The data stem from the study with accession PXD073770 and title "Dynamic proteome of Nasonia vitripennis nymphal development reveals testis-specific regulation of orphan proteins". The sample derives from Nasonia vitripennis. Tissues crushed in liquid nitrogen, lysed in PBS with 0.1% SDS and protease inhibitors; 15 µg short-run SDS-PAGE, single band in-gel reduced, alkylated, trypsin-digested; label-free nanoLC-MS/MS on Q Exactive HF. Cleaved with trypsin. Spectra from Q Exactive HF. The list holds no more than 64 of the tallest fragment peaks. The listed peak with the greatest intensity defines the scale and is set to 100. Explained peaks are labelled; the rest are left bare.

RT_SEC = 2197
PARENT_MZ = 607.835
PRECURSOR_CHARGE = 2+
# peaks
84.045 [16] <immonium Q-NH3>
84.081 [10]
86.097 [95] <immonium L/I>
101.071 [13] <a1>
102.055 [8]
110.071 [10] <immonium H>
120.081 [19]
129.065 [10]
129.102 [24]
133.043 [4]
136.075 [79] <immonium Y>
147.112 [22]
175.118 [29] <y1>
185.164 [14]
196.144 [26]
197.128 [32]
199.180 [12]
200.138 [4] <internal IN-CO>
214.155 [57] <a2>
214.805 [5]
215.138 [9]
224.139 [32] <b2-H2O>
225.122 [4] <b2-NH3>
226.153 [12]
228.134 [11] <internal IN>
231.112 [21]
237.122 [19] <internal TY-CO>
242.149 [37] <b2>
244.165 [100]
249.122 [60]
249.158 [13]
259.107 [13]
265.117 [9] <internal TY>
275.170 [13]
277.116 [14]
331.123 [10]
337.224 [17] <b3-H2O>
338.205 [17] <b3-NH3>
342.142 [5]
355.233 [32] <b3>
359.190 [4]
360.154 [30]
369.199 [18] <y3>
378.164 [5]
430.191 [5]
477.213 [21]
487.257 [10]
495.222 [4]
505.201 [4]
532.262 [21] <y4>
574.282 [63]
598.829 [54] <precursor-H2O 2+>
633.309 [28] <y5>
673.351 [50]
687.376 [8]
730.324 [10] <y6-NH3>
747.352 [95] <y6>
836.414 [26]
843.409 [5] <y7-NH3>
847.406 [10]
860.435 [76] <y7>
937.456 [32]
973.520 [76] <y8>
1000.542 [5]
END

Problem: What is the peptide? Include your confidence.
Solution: QLLINTYGHR (secure, 99%)
Apparently also in the isolation window: EFTYVSQDPK [z=2] - y1 147.112, y2 244.165, b2 277.116, y3 359.190, b3 378.164, y5 574.282, y6 673.351, y7 836.414, y8 937.456